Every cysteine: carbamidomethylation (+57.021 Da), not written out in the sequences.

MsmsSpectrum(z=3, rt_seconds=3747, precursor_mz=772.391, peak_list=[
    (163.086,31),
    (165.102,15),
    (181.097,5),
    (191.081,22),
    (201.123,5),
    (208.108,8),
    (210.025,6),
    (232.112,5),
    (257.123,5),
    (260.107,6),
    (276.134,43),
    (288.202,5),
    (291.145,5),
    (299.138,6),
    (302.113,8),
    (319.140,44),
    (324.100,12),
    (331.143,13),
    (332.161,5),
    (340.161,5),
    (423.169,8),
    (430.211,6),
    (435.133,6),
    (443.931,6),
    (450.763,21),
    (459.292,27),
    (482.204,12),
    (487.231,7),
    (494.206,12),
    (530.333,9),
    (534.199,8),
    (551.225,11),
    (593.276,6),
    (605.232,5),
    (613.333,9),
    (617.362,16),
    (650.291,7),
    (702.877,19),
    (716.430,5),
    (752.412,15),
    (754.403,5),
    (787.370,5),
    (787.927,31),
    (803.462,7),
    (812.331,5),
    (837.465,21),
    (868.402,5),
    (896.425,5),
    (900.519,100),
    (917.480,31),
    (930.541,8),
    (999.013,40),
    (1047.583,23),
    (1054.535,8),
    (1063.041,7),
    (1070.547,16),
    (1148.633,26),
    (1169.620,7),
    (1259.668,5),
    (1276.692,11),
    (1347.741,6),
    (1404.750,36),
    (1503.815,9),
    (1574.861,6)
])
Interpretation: [+43.0058]-FQYCVAVGAQTFPSVSAPSKK, probability 75%
Annotated peaks:
ion	m/z
y4	459.292
y5	530.333
y6	617.362
y7	716.430
y8	803.462
y9	900.519
y9 2+	450.763
y10	1047.583
y11	1148.633
y12	1276.692
y14	1404.750
y14 2+	702.877
y15	1503.815
y15 2+	752.412
y16	1574.861
y16 2+	787.927
y17 2+	837.465
y18 2+	917.480
y19 2+	999.013
y20 2+	1063.041
b1	191.081
b2	319.140
b3	482.204
y12-NH3	1259.668
y20-NH3 2+	1054.535
b2-NH3	302.113
a1	163.086
a2	291.145
internal CV-CO	232.112
internal GAQ	257.123
internal CV	260.107
internal YC	324.100
internal CVA	331.143
internal FPS	332.161
internal YCV	423.169
internal CVAV	430.211
internal YCVA	494.206
internal QYCV	551.225

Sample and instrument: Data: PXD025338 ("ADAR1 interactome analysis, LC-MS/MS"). The specimen is from Homo sapiens. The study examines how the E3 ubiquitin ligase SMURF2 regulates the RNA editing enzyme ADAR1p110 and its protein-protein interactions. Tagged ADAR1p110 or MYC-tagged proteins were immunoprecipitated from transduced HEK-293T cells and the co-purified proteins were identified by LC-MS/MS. Proteolysis was carried out with trypsin. Fragmentation by HCD; spectra measured on Q Exactive.